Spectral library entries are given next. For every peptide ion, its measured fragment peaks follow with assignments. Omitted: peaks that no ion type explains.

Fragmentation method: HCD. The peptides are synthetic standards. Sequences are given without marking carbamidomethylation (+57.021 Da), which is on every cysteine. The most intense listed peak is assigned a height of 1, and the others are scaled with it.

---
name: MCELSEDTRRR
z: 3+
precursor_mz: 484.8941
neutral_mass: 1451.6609
productMz: [102.055,104.053,112.087,133.043,157.108,175.119,262.085,264.084,285.683,286.176,290.081,292.077,294.688,352.201,403.165,451.725,460.239,507.777,508.266,516.780,572.298,572.791,581.301,652.315,652.805,661.318]
rel_int: [0.12,0.77,0.14,0.18,0.14,1.00,0.16,0.11,0.13,0.31,0.34,0.22,0.68,0.15,0.11,0.20,0.24,0.21,0.27,0.29,0.30,0.44,0.28,0.30,0.58,0.33]
ann: ["immonium E","immonium M","immonium R-NH3","immonium C(cam)","y1-H2O+","y1+","internal-CE-CO","a2+","y4-H2O++","y4-NH3++","internal-CE","b2+","y4++","y5++","internal-CEL","y7-NH3++","y7++","y8-H2O++","y8-NH3++","y8++","y9-H2O++","y9-NH3++","y9++","y10-H2O++","y10-NH3++","y10++"]
Chance of being right: 99%

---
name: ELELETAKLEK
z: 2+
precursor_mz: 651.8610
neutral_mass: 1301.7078
productMz: [102.055,129.102,130.086,147.113,200.139,215.139,225.123,243.134,258.145,276.156,286.177,301.186,344.181,354.165,372.176,389.240,414.271,430.229,457.268,466.276,467.249,485.259,517.334,521.793,530.798,587.342,588.372,642.856,671.408,689.418,800.451,818.461,914.485,931.546,1009.549,1027.565,1042.570,1060.588,1156.599]
rel_int: [0.18,0.22,0.13,0.23,0.05,1.00,0.36,0.56,0.09,0.09,0.12,0.05,0.04,0.32,0.29,0.15,0.06,0.04,0.04,0.12,0.07,0.04,0.13,0.20,0.16,0.12,0.15,0.44,0.04,0.52,0.14,0.62,0.08,0.55,0.04,0.04,0.07,0.47,0.05]
ann: ["a1+","y1-H2O+","y1-NH3+","y1+","internal-AK","a2+","b2-H2O+","b2+","y2-H2O+","y2+","y5-NH3++","internal-TAK","a3+","b3-H2O+","b3+","y3+","internal-TAKL","internal-ETAK","y8-H2O++","y8++","b4-H2O+","b4+","y4+","y9-H2O++","y9++","y10++","y5+","parent-H2O++","y6-H2O+","y6+","y7-H2O+","y7+","b8+","y8+","b9-H2O+","b9+","y9-H2O+","y9+","b10+"]
Chance of being right: 99%

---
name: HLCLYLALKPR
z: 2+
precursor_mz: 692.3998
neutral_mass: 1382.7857
productMz: [110.071,136.076,175.119,223.155,251.150,255.145,272.172,274.122,393.171,400.267,411.179,496.273,513.349,524.263,550.272,567.333,584.388,623.870,659.336,683.396,683.898,687.324,697.472,800.421,860.535,871.445,973.621,984.527,1112.627,1116.622,1133.651,1246.730]
rel_int: [0.33,0.04,0.04,0.51,0.69,0.02,0.11,0.05,0.06,0.07,0.09,0.02,0.05,0.07,0.02,0.03,0.12,0.07,0.03,0.09,0.13,0.06,0.16,0.04,0.25,0.04,0.24,0.04,0.02,0.04,1.00,0.26]
ann: ["immonium H","immonium Y","y1+","a2+","b2+","y2-NH3+","y2+","internal-LC","b3-H2O+","y3+","b3+","a4+","y4+","b4+","internal-LCLY","y9++","y5+","y10++","a5+","parent-H2O++","parent-H2O++ iso1","b5+","y6+","b6+","y7+","b7+","y8+","b8+","b9+","y9-NH3+","y9+","y10+"]
Chance of being right: 99%

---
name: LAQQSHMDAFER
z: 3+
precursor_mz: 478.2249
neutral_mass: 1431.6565
productMz: [101.071,104.052,110.071,120.080,157.133,158.092,175.118,185.128,197.102,200.103,225.098,257.123,304.161,328.159,451.231,453.199,487.713,496.714,522.266,551.738,552.234,560.744,615.768,616.262,620.266,624.774,637.290,651.293,660.292,768.334,905.393,992.423,1103.459,1120.483]
rel_int: [0.11,0.04,0.27,0.11,0.56,0.04,0.33,0.29,0.04,0.20,0.11,0.05,0.10,0.06,0.12,0.27,0.04,0.16,0.50,0.18,0.36,0.11,0.48,1.00,0.04,0.07,0.49,0.05,0.53,0.66,0.35,0.47,0.08,0.16]
ann: ["immonium Q","immonium M","immonium H","immonium F","a2+","y1-NH3+","y1+","b2+","internal-SH-CO","internal-AQ","internal-SH","internal-QQ","y2+","internal-AQQ","y3+","y7++","y8-H2O++","y8++","y4+","y9-H2O++","y9-NH3++","y9++","y10-H2O++","y10-NH3++","y5-NH3+","y10++","y5+","y11-H2O++","y11++","y6+","y7+","y8+","y9-NH3+","y9+"]
Chance of being right: 99%

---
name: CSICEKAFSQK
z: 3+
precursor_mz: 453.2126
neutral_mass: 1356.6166
productMz: [120.081,129.102,130.087,133.043,147.113,173.129,191.118,201.123,216.098,219.113,220.075,230.059,248.070,257.161,258.144,262.086,274.122,275.171,290.080,343.143,361.153,362.204,400.164,418.175,489.211,490.234,490.730,499.242,509.273,563.281,580.309,708.405,837.448,997.476]
rel_int: [0.26,1.00,0.23,0.51,0.25,0.45,0.06,0.08,0.07,0.25,0.22,0.09,0.13,0.10,0.18,0.10,0.06,0.08,0.16,0.13,0.09,0.21,0.05,0.07,0.11,0.05,0.09,0.23,0.19,0.05,0.27,0.12,0.07,0.10]
ann: ["immonium F","y1-H2O+","y1-NH3+","a1+","y1+","internal-SI-CO","internal-AF-CO","internal-SI","internal-SQ","internal-AF","a2+","b2-H2O+","b2+","y2-H2O+","y2-NH3+","internal-CE-CO","internal-IC","y2+","internal-CE","b3-H2O+","b3+","y3+","internal-CEK-H2O","internal-CEK","internal-CEKA","y8-H2O++","y8-NH3++","y8++","y4+","y5-NH3+","y5+","y6+","y7+","y8+"]
Chance of being right: 99%

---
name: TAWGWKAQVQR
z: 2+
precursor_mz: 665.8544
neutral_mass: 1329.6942
productMz: [112.087,145.097,158.092,159.092,173.092,175.119,244.108,303.177,359.171,365.223,398.182,402.245,416.193,430.188,458.264,486.773,530.306,571.299,579.812,601.342,615.337,729.437,915.515,972.537,1158.618]
rel_int: [0.05,0.17,0.06,0.91,0.13,0.40,0.10,0.09,0.06,0.08,0.06,0.10,0.25,0.06,0.10,0.30,0.18,0.16,1.00,0.81,0.30,0.72,0.30,0.80,0.19]
ann: ["immonium R-NH3","a2+","y1-NH3+","immonium W","b2+","y1+","internal-WG","y2+","b3+","y6++","b4-H2O+","y3+","b4+","internal-WGW","y7++","y8++","y4+","y9-NH3++","y9++","y5+","y10++","y6+","y7+","y8+","y9+"]
Chance of being right: 99%